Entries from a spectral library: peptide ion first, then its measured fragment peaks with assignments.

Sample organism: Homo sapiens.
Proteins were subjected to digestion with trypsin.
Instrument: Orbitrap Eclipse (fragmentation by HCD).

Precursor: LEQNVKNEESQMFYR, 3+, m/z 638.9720
114.081 (14)
116.094 (12)
122.816 (13)
129.102 (39)
139.203 (16)
171.035 (19)
175.120 (20) = y1
215.139 (90) = a2
222.181 (17)
243.135 (61) = b2
291.417 (17)
338.183 (28) = y2
485.251 (81) = y3
514.537 (20)
616.292 (84) = y4
666.315 (25) = y10++
666.812 (55)
715.837 (34) = b12++
744.353 (44) = y5
819.360 (28)
827.882 (33) = y13-H2O++
828.385 (100) = y13-NH3++
831.383 (93) = y6
836.899 (35) = y13++
837.391 (32)
875.398 (21)
893.438 (25)
893.913 (23)
901.414 (32) = y14++
994.237 (22)
1089.474 (22) = y8
1203.519 (68) = y9
1204.504 (23)
1331.629 (26) = y10
Posterior probability: 99%